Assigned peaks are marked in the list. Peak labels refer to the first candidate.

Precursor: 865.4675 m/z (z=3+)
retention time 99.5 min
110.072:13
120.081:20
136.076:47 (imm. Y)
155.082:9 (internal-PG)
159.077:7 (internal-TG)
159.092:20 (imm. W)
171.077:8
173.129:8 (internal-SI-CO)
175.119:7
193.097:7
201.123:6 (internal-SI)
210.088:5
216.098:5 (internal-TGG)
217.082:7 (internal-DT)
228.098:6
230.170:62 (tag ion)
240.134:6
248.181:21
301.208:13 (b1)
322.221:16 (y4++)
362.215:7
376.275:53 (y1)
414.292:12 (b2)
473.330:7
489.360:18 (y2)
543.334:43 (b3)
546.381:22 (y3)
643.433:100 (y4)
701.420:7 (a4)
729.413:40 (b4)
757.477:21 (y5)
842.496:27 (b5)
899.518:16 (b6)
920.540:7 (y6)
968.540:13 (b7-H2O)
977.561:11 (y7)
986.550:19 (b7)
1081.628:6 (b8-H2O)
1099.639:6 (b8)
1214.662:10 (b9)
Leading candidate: (tmt)-ALEWLGSIDTGGSTGYNPGLK(tmt)
Estimated confidence: secure
Explained intensity: 85%
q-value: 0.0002
Order not fixed by the main ion series: T10-T14

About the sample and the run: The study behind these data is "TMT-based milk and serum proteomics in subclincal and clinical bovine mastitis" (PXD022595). The origin of the sample is Bos taurus. Protease: trypsin. Mass spectrometer: Q Exactive.